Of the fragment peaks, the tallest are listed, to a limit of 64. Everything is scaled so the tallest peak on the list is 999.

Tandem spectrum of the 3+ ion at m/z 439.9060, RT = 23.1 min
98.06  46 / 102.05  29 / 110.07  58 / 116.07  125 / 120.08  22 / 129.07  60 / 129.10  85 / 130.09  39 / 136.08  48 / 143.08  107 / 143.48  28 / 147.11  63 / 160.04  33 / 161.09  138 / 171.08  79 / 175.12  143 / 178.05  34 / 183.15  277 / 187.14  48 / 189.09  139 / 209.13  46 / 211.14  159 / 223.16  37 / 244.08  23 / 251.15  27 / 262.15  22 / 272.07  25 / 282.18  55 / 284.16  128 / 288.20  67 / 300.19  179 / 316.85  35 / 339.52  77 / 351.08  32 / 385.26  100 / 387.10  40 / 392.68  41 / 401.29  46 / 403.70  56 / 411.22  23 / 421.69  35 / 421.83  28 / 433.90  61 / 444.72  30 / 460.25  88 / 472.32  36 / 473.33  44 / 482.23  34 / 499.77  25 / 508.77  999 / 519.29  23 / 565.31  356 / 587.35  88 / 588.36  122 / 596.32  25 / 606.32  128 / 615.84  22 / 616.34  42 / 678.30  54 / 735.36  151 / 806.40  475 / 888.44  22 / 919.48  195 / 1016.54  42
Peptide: STLPLAESSREK
Confidence in the match: 99%
Molecular formula: C55H96N16O21; Precursor error: +2.0 ppm; Intensity explained: 66%; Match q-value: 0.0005; Protein match: Condensin complex subunit dpy-26 (dpy-26, G5EGE9); Protein positions: 369-380; Protein's organism: Caenorhabditis elegans; Order taken from the database: S9-E11
Identified fragments:
imm E: 102.05
y(1)-H2O: 129.10
y(1)-NH3: 130.09
y(1): 147.11
a(2): 161.09
b(2)-H2O: 171.08
int. LP-CO: 183.15
b(2): 189.09
int. LP: 211.14
int. PLA: 282.18
b(3)-H2O: 284.16
y(9)³⁺: 339.52
y(7)²⁺: 403.70
int. PLAE: 411.22
precursor-H2O³⁺: 433.90
y(8)²⁺: 460.25
y(9)-H2O²⁺: 499.77
y(9)²⁺: 508.77
y(4): 519.29
y(10)²⁺: 565.31
y(5): 606.32
y(11)²⁺: 615.84
y(6): 735.36
y(7): 806.40
y(8): 919.48
y(9): 1016.54

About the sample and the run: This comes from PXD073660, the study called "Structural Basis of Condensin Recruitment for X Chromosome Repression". The sample analysed here came from Caenorhabditis elegans. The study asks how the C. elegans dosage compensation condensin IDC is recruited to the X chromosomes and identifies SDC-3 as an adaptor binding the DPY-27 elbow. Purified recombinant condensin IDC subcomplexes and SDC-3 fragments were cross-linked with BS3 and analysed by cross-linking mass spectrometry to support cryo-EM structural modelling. Sample conditions: treatment: BS3 cross-linking; dose: 0.5 mM BS3; extract: in-gel trypsin digest of cross-linked bands. Digestion was done with trypsin. Data were collected on Orbitrap Ascend.